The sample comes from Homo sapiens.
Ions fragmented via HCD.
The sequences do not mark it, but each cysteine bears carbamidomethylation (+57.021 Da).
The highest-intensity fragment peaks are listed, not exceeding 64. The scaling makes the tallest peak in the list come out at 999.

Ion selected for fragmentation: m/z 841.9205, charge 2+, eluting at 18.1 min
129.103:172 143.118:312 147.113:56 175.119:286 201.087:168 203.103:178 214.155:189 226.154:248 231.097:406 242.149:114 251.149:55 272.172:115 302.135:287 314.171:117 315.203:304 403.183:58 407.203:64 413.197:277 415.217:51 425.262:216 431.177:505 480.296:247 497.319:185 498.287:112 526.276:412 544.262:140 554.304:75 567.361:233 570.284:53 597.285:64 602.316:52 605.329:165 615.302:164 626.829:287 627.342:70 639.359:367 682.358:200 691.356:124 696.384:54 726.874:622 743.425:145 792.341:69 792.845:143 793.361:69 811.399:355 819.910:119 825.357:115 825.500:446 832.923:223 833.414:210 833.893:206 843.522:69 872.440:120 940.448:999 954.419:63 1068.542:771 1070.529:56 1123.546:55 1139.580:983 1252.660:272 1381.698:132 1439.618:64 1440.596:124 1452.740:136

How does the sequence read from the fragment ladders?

Precursor m/z = 841.9205, charge = 2+, neutral mass = 1681.826 Da.

y ladder, starting at 19.018 for water plus a proton, read from the C-terminus:
y1 175.119: +156.101 = R
y3 425.262: +250.143 = a gap (could be H + L/I, in either order)
y4 554.304: +129.042 = E
y5 682.358: +128.054 = Q
y6 811.399: +129.041 = E
y7 940.448: +129.049 = E
y8 1068.542: +128.094 = K
y9 1139.580: +71.038 = A
y10 1252.660: +113.080 = L/I
y11 1381.698: +129.038 = E
y12 1452.740: +71.042 = A
Subtracting the last y ion from MH+: 230.09 = a gap (could be E + T, or M + V, in either order)

b series from the N-terminal end, starting value H+ (1.007):
b2 231.097: +230.090 = a gap (could be E + T, or M + V, in either order)
b3 302.135: +71.038 = A
b4 431.177: +129.042 = E
b5 544.262: +113.085 = L/I
b6 615.302: +71.040 = A
b8 872.440: +257.138 = a gap (could be E + K, or R + T, in either order)

From these steps alone: [230.090 Da]AELAKEEQE[250.143 Da]R. L = Leu or Ile.

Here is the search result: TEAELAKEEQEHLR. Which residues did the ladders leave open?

- TE: calculated 230.090, observed 230.090
- HL: calculated 250.143, observed 250.143
The whole peptide comes to 1681.827 Da, against 1681.826 measured.

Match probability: 0.99
Peak assignments: 175.119 -> y1, 425.262 -> y3, 554.304 -> y4, 682.358 -> y5, 811.399 -> y6, 940.448 -> y7, 1068.542 -> y8, 1139.580 -> y9, 1252.660 -> y10, 626.829 -> y10²⁺, 1381.698 -> y11, 691.356 -> y11²⁺, 1452.740 -> y12, 726.874 -> y12²⁺, 231.097 -> b2, 302.135 -> b3, 431.177 -> b4, 544.262 -> b5, 615.302 -> b6, 872.440 -> b8, 597.285 -> b6-H2O, 203.103 -> a2, 403.183 -> a4, 832.923 -> precursor-H2O²⁺, 833.414 -> precursor-NH3²⁺, 201.087 -> EA internal, 251.149 -> HL internal, 314.171 -> AEL internal